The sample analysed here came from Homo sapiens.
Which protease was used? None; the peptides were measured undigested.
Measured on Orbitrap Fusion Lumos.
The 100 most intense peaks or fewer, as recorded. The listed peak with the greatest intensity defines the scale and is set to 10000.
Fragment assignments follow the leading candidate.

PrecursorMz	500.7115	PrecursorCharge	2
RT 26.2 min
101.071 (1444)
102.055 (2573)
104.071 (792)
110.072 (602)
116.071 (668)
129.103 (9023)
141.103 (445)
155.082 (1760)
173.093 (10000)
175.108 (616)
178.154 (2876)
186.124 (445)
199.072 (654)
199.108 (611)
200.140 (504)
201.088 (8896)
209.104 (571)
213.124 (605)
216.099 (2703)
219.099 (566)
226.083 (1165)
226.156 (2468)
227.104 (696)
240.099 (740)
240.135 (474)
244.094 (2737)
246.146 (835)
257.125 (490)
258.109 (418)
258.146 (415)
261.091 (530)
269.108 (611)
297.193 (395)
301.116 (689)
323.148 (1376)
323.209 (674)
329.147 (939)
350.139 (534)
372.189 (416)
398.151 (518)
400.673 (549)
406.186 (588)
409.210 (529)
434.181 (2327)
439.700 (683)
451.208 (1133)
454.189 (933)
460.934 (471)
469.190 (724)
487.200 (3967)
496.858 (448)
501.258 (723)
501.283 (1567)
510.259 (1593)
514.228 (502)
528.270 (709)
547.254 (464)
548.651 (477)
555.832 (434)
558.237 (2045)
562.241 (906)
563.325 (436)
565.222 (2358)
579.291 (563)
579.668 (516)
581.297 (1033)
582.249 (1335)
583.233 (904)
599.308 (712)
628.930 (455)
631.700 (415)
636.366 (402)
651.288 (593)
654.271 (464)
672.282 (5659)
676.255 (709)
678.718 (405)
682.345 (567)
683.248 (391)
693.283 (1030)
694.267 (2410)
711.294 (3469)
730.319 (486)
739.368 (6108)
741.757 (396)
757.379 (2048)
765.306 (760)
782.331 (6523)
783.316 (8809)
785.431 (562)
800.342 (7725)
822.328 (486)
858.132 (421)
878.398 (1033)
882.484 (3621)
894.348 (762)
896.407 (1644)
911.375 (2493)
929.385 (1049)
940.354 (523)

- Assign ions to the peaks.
  219.099: y2 +EA, 350.139: y3 +M, 487.200: y4 +H, 558.237: y5 +A, 672.282: y6 +N, 800.342: y7 +Q, 400.673: y7 2+, 929.385: y8 +E, 201.088: b2 +AE, 329.147: b3 +Q, 514.228: b5 +NA, 651.288: b6 +H, 782.331: b7 +M, 911.375: b8 +E, 469.190: y4-H2O, 654.271: y6-H2O, 783.316: y7-NH3, 765.306: b7-NH3, 894.348: b8-NH3, 173.093: a2, 209.104: internal AH, 240.099: internal EQ-H2O, 258.109: internal EQ, 261.091: internal ME, 269.108: internal HM, 323.148: internal NAH, 398.151: internal HME, 451.208: internal QNAH, 454.189: internal NAHM, 101.071: immonium Q, 102.055: immonium E, 110.072: immonium H

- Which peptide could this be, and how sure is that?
  AEQNAHMEA
P(correct): 0.99
Alternatives: none found

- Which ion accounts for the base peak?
  m/z 173.093 is identified as a2, representing the first 2 residues (AE), charge 1+, minus CO.

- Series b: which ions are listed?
  b2, b3, b5, b6, b7 and b8.

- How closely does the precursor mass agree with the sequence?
  The expected m/z is 500.7113, making the error +0.5 ppm.

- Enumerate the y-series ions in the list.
  y2, y3, y4, y5, y6, y7 and y8.